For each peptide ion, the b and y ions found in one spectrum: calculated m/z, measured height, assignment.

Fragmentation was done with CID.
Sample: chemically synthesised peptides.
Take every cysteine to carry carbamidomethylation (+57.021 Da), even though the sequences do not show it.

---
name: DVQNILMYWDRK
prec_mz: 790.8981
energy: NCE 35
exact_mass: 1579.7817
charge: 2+
ions:
  - [303.214, 2000, "y2"]
  - [343.161, 600, "b3"]
  - [418.241, 600, "y3"]
  - [457.204, 1801, "b4"]
  - [570.288, 3000, "b5"]
  - [604.320, 2900, "y4"]
  - [619.821, 1000, "y9^2"]
  - [683.372, 3401, "b6"]
  - [717.845, 100, "b11^2"]
  - [733.385, 5698, "y11^2"]
  - [767.383, 4800, "y5"]
  - [814.413, 800, "b7"]
  - [898.424, 5400, "y6"]
  - [977.476, 1200, "b8"]
  - [1011.508, 10000, "y7"]
  - [1124.592, 1500, "y8"]
  - [1163.555, 600, "b9"]
  - [1238.635, 1899, "y9"]
  - [1278.582, 400, "b10"]
  - [1366.694, 400, "y10"]
  - [1434.683, 500, "b11"]

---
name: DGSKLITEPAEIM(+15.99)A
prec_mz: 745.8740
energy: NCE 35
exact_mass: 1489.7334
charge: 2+
ions:
  - [237.090, 600, "y2"]
  - [350.174, 800, "y3"]
  - [388.183, 200, "b4"]
  - [479.217, 100, "y4"]
  - [501.267, 400, "b5"]
  - [550.254, 100, "y5"]
  - [571.290, 400, "b11^2"]
  - [614.351, 2800, "b6"]
  - [616.334, 200, "y11^2"]
  - [627.832, 500, "b12^2"]
  - [647.307, 10000, "y6"]
  - [659.850, 100, "y12^2"]
  - [688.361, 500, "y13^2"]
  - [701.350, 2500, "b13^2"]
  - [715.398, 1801, "b7"]
  - [776.349, 1400, "y7"]
  - [844.441, 9702, "b8"]
  - [877.397, 2400, "y8"]
  - [941.494, 100, "b9"]
  - [990.481, 500, "y9"]
  - [1012.531, 800, "b10"]
  - [1103.565, 300, "y10"]
  - [1141.573, 1801, "b11"]
  - [1254.658, 2500, "b12"]

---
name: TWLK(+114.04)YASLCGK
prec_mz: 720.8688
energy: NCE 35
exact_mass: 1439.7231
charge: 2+
ions:
  - [282.644, 100, "y5^2"]
  - [288.134, 4399, "b2"]
  - [318.163, 300, "y6^2"]
  - [364.165, 3201, "y3"]
  - [399.694, 700, "y7^2"]
  - [401.218, 1500, "b3"]
  - [403.713, 700, "b5^2"]
  - [439.232, 500, "b6^2"]
  - [477.249, 1899, "y4"]
  - [520.763, 2100, "y8^2"]
  - [539.290, 6299, "b8^2"]
  - [564.281, 5801, "y5"]
  - [577.305, 10000, "y9^2"]
  - [619.305, 2300, "b9^2"]
  - [635.318, 6802, "y6"]
  - [643.356, 5200, "b4"]
  - [647.816, 1500, "b10^2"]
  - [670.345, 3999, "y10^2"]
  - [798.381, 9502, "y7"]
  - [806.420, 2600, "b5"]
  - [877.457, 2300, "b6"]
  - [964.489, 900, "b7"]
  - [1040.519, 7402, "y8"]
  - [1077.573, 2500, "b8"]
  - [1153.603, 5098, "y9"]
  - [1237.603, 1200, "b9"]
  - [1294.625, 2300, "b10"]
  - [1339.683, 200, "y10"]